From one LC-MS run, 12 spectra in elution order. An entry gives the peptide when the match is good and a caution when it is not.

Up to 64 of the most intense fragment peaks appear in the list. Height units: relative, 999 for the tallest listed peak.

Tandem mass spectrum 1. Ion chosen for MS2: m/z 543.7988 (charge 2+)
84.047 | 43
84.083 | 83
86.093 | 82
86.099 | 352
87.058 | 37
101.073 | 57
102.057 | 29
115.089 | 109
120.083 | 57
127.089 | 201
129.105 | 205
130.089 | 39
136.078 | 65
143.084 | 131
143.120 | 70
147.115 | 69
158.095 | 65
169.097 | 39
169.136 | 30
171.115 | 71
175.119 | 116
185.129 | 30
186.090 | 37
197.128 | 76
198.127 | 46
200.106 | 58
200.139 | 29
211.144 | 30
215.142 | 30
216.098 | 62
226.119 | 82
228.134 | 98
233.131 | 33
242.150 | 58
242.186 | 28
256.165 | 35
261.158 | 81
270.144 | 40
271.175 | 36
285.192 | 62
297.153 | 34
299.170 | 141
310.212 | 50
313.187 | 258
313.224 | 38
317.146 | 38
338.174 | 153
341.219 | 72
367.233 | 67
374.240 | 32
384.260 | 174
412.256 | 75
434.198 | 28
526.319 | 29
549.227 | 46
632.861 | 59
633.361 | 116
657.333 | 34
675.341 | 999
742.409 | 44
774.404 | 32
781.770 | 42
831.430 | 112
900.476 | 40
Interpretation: AALGVPTGSASR [0.75]; alternatively other [0.25]
Annotation:
imm(L/I) 86.099
b2 143.084
y1-17 158.095
y1 175.119
internal AL 185.129
internal VP 197.128
internal GSA 216.098
internal ALG 242.150
b3 256.165
a4 285.192
b4 313.187
internal TGSA 317.146
y7^2 338.174
internal ALGV 341.219
internal LGVP 367.233
a5 384.260
b5 412.256
y7-18 657.333
y7 675.341
y8 774.404
y9 831.430

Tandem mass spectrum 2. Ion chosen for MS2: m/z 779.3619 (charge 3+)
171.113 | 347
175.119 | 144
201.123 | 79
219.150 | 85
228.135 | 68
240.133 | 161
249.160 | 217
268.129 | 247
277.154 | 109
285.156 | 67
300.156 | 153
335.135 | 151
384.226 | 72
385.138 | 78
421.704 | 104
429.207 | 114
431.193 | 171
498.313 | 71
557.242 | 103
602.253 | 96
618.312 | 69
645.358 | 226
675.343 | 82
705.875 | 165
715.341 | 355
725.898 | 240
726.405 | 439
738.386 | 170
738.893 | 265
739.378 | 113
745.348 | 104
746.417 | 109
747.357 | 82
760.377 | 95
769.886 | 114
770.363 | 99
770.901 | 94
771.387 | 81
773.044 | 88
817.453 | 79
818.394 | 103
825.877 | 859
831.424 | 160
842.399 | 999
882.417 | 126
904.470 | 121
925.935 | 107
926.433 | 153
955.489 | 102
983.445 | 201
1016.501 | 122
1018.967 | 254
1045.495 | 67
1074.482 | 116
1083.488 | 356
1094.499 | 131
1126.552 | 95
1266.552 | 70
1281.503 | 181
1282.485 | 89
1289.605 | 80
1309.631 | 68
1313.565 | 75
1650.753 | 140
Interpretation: FPYTTQMEGPN(+0.98)YSATPEGKSK at M+2 [0.40]; alternatively FPYTTQMEGPNYSATPEGKSK at M+3 [0.15]; alternatively FPYTTQ(+0.98)MEGPNYSATPEGKSK at M+2 [0.15]; alternatively other [0.30]
The extra dalton could be deamidation or an isotope peak.
Annotation (first sequence):
y6 645.358
y7 746.417
y8 817.453
y9 904.470
y19^2 1045.495
b20^2 1094.499

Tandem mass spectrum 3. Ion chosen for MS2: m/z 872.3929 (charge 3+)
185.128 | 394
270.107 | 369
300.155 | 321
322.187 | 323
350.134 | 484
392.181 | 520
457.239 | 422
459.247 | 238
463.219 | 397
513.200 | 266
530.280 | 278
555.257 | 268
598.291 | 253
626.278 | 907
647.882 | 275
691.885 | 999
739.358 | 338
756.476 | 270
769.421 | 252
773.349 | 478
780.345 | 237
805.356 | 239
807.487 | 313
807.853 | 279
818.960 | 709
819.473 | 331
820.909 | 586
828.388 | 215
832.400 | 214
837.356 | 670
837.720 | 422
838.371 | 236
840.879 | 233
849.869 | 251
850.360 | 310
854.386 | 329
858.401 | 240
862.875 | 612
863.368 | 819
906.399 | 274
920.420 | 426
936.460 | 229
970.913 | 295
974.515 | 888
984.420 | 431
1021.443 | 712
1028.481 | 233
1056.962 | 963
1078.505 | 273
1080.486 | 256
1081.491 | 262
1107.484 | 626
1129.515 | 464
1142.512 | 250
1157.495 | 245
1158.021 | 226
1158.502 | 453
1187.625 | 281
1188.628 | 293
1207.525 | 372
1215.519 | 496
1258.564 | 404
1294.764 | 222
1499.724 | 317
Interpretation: LADTTATELEQFHC(+57.02)GANAEDQHR at M+1 [0.90]
Mods: carbamidomethylation on C14
Calculated monoisotopic mass: 2613.1514 Da
Annotation:
b2 185.128
b3 300.155
y4 555.257
y15^2 906.399
y16^2 970.913
y17^2 1021.443
y18^2 1056.962
y19^2 1107.484
y20^2 1158.021
y21^2 1215.519

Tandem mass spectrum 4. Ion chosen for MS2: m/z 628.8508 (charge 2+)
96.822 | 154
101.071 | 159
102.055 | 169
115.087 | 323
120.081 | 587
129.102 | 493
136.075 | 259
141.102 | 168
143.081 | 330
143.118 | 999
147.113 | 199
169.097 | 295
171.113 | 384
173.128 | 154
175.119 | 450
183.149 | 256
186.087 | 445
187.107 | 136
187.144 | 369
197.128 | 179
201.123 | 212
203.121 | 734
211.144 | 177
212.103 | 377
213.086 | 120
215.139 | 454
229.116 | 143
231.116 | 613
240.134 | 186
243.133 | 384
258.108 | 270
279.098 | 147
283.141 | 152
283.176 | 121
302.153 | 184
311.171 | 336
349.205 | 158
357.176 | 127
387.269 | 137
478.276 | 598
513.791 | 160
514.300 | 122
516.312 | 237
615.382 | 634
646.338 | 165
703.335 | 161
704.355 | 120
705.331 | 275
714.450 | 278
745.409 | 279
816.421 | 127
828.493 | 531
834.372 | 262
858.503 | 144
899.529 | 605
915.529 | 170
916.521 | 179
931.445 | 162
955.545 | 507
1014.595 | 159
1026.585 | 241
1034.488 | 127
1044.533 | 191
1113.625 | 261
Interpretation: MVAPIVEE(+57.02)IAK [0.40]; alternatively MVAPIVE(+57.02)EIAK [0.30]; alternatively other [0.30]
The peaks do not settle the modification site.
Annotation (first sequence):
imm(E) 102.055
y1-18 129.102
y1 147.113
y2-17 201.123
a2 203.121
b2 231.116
b3 302.153
y8^2 478.276
y9^2 513.791
y5 646.338
y6 745.409
y8 955.545
y9 1026.585

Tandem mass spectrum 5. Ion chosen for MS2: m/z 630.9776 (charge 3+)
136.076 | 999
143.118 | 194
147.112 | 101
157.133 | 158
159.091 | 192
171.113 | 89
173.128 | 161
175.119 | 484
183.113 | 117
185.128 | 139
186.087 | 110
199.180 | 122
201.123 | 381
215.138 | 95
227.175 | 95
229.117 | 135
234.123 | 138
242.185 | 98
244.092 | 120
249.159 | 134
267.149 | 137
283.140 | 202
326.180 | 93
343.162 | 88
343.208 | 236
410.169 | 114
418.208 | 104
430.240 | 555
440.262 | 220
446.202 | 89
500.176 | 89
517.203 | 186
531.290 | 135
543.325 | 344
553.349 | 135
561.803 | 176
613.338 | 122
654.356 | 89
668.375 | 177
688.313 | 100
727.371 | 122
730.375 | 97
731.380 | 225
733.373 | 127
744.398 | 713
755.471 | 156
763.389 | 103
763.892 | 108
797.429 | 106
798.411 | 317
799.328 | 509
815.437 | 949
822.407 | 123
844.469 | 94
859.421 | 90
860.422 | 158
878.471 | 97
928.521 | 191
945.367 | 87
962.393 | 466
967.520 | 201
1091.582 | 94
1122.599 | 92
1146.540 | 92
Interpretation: WSQDPGQYIANSLSPAR at M+1 [0.99]
Mods: none
Calculated monoisotopic mass: 1888.9068 Da
Annotation:
imm(Y) 136.076
internal IA-28 157.133
imm(W) 159.091
internal SL-28 173.128
y1 175.119
internal SL-18 183.113
internal IA 185.128
internal GQ 186.087
internal SL 201.123
internal QD 244.092
internal PGQ 283.140
y3-17 326.180
y3 343.208
y4 430.240
internal PGQY 446.202
b4-17 500.176
b4 517.203
y5 543.325
y7-17 727.371
y7 744.398
y8-18 797.429
y8-17 798.411
y8 815.437
y9 928.521
b8-17 945.367
b8 962.393
y10 1091.582

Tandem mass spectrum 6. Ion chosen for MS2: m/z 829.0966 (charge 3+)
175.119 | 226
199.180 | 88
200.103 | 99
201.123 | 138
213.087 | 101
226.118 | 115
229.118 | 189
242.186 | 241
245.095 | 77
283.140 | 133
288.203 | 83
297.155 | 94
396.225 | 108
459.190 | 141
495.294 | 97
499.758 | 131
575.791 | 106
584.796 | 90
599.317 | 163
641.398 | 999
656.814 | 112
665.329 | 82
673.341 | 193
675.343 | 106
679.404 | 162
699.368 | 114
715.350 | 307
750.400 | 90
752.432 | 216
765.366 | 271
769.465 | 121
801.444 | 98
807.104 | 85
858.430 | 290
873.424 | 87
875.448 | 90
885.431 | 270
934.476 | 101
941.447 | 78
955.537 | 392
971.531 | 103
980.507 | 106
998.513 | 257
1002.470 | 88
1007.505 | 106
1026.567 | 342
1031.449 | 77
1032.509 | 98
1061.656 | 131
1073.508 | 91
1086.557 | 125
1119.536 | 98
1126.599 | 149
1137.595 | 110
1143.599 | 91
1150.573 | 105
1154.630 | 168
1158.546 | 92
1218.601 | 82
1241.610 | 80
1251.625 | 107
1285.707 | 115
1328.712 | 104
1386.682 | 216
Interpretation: TPGQTTIEGLC(+57.02)TAQAWQPGQLVK at M+1 [0.90]
Mods: carbamidomethylation on C11
Calculated monoisotopic mass: 2483.2479 Da
Annotation:
internal PGQ 283.140
internal PGQL 396.225
internal PGQLV 495.294
y6 641.398
b7 699.368
y7-17 752.432
b9 885.431
y8 955.537
b10-18 980.507
b10 998.513
y9 1026.567
y10-17 1137.595
y10 1154.630
b11 1158.546

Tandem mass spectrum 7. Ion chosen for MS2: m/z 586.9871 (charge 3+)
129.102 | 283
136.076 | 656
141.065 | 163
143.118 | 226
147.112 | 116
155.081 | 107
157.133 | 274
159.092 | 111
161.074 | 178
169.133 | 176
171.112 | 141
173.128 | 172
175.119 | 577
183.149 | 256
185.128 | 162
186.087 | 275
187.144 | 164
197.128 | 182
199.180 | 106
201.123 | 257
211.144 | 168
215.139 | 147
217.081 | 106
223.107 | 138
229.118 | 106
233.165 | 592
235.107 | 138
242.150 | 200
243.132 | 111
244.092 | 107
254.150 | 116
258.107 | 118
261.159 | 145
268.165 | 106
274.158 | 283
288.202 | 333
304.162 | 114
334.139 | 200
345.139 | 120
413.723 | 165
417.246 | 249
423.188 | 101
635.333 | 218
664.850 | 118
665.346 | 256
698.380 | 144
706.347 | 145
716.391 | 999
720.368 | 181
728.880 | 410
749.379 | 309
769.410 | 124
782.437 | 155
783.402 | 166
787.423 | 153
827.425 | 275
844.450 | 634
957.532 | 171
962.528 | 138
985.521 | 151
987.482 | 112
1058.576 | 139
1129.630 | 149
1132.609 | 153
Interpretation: GGASSLGVATLQEGLELR at M+1 [0.99]
Mods: none
Calculated monoisotopic mass: 1756.9319 Da
Annotation:
y1 175.119
b3 186.087
y2 288.202
y7-18^2 413.723
y3 417.246
y6-18 698.380
y6 716.391
b10-18 783.402
y7-17 827.425
y7 844.450
y8 957.532
y9 1058.576
y10 1129.630

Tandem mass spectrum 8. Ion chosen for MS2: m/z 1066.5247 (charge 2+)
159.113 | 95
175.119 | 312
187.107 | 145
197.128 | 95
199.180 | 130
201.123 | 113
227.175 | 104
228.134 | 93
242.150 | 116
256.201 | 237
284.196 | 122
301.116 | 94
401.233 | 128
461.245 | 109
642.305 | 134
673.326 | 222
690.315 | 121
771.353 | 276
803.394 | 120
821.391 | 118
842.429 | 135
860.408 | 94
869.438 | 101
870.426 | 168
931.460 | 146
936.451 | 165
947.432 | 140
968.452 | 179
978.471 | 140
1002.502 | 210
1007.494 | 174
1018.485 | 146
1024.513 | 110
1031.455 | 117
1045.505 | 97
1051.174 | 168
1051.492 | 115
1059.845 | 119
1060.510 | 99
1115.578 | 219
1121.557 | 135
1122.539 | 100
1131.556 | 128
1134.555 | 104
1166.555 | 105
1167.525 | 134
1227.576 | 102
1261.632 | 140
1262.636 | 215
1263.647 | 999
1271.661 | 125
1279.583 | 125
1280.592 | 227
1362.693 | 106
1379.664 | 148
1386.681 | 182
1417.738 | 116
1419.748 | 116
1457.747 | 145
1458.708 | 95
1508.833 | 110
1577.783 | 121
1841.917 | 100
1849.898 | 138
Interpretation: MVSVEQAN(+0.98)GVLAQIQDAGSGR at M+1 [0.90]
Mods: deamidation on N8
Calculated monoisotopic mass: 2130.0375 Da
Annotation:
y1 175.119
y7 690.315
y8 803.394
y9 931.460
y10 1002.502
y11 1115.578
y13 1271.661
y14 1386.681
y15 1457.747

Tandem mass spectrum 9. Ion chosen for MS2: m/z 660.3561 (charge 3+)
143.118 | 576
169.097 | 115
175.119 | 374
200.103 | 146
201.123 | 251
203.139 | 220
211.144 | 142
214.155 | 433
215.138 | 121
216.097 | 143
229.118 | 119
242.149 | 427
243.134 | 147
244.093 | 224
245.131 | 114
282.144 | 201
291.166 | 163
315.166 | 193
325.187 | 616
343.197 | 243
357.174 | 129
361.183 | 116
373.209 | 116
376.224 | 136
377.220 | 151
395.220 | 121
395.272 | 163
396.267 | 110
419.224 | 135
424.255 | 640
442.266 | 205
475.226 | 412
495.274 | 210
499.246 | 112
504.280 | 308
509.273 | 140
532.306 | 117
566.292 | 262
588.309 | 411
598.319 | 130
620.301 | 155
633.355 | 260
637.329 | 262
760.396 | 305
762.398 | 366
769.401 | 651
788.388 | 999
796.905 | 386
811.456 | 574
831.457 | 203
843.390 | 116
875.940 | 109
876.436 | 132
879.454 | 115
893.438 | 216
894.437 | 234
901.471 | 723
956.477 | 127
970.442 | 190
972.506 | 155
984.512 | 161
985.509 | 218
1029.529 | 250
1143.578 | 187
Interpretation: (+57.02)-IATVPPSLNGALEALNADR [0.70]; alternatively other [0.30]
Annotation:
a1 143.118
y1 175.119
internal TV 201.123
a2 214.155
internal LE-28 215.138
b2 242.149
internal LE 243.134
internal PPS 282.144
internal SLN 315.166
b3-18 325.187
b3 343.197
y3 361.183
b4-18 424.255
b4 442.266
y4 475.226
internal PPSLN 509.273
internal PPSLNG 566.292
y5 588.309
y15-18^2 760.396
y15^2 769.401
y7 788.388
y8 901.471
y9 972.506
y10 1029.529
y11 1143.578

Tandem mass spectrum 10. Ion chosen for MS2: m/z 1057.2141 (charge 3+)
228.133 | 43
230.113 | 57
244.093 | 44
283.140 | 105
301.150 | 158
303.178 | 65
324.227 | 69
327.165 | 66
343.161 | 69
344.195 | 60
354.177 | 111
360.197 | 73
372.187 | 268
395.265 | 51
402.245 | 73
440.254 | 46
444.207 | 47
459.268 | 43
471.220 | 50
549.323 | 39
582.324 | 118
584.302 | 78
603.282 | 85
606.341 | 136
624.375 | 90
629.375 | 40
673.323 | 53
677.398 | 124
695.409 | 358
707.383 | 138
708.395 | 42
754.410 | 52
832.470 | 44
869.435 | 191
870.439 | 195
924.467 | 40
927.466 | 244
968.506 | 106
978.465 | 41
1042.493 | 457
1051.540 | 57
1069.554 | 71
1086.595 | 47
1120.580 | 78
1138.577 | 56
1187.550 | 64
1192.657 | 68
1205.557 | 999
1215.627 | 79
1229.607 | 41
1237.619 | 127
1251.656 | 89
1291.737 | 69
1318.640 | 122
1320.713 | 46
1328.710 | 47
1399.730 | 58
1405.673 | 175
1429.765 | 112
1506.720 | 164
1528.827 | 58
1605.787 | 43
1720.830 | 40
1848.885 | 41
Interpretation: ASAAAPILPGATVTVQDVTSIYN(+0.98)GYTGFVQR at M+1 [0.90]
Mods: deamidation on N23
Calculated monoisotopic mass: 3167.6139 Da
Annotation:
internal VQ 228.133
b3 230.113
internal QD 244.093
b4-18 283.140
b4 301.150
y2 303.178
internal PIL 324.227
internal PGAT 327.165
internal VQD 343.161
a5 344.195
b5-18 354.177
b5 372.187
internal APIL 395.265
y3 402.245
internal TVQD 444.207
b7 582.324
y10^2 603.282
b8-18 677.398
b8 695.409
y6 707.383
y7 870.439
y8 927.466
y9 1042.493
y10-18 1187.550
y10 1205.557
y23^2 1237.619
y11 1318.640
y12 1405.673
y13 1506.720
y14 1605.787
y15 1720.830
y16 1848.885

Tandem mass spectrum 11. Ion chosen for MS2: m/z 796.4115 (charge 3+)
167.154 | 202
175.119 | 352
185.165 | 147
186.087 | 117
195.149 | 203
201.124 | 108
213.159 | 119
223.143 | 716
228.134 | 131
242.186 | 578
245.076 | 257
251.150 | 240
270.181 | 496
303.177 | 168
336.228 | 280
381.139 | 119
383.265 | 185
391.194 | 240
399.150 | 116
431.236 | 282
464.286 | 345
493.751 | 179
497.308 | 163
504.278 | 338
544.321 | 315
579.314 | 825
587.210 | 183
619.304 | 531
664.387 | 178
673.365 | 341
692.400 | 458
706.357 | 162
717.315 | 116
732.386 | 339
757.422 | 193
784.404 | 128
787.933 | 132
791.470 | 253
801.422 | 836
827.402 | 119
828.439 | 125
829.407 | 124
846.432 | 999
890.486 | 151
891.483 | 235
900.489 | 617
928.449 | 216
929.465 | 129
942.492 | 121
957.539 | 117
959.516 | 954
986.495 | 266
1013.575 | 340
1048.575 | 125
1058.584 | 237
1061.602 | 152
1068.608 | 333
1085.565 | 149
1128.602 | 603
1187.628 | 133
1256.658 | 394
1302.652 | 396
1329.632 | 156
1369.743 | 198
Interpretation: (+57.02)-IVLGGPYNDVDEVLNLDLSER [0.50]; alternatively other [0.50]
Annotation:
y1 175.119
internal LGG 228.134
a2 242.186
b2 270.181
b3 383.265
y3 391.194
b5 497.308
y4 504.278
y5 619.304
y6 732.386
b7 757.422
y7-17 829.407
y7 846.432
y8-17 942.492
y8 959.516
b9 986.495
y9 1058.584
b10 1085.565
y10 1187.628
y11 1302.652
b12 1329.632

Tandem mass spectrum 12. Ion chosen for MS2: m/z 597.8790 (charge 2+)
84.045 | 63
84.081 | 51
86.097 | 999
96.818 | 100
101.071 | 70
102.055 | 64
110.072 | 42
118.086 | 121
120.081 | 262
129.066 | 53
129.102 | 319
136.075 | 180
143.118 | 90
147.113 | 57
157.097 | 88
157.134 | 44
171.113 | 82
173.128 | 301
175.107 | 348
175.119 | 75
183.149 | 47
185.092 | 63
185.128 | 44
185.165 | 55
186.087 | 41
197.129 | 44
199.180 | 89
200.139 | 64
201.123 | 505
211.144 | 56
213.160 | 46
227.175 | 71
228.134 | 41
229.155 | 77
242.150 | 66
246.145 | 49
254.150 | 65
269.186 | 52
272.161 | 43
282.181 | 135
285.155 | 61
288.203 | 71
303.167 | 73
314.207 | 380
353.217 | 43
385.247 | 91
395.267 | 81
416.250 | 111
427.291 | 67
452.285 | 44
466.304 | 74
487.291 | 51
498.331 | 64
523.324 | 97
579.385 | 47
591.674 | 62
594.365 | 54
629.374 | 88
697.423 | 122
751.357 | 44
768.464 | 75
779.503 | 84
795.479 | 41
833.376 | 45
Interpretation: SLLIAPLALGAGV [0.99]
Mods: none
Calculated monoisotopic mass: 1193.7384 Da
Annotation:
imm(L/I) 86.097
internal GA-28 101.071
y1 118.086
internal GA 129.066
internal LG-28 143.118
y2-18 157.097
internal IA-28 157.134
internal LG 171.113
a2 173.128
y2 175.107
internal PL-28 183.149
internal IA 185.128
internal GAG 186.087
internal LL-28 199.180
b2 201.123
internal PL 211.144
internal LL 227.175
y3-18 228.134
internal ALG 242.150
y3 246.145
internal IAP 282.181
y4-18 285.155
y4 303.167
b3 314.207
internal APLA 353.217
internal LIAP 395.267
y5 416.250
b4 427.291
internal PLALG 452.285
y6 487.291
b5 498.331
internal PLALGA 523.324
y8 697.423
y9 768.464
b8 779.503

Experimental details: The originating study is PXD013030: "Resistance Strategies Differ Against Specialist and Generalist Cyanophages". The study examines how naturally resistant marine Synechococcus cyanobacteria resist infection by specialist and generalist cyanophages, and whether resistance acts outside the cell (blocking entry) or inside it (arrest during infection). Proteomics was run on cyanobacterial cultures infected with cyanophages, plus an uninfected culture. Sample conditions: organism: Synechococcus; treatment: cyanophage infection. Protein digestion was performed with trypsin. How were the spectra acquired? On Q Exactive, using HCD.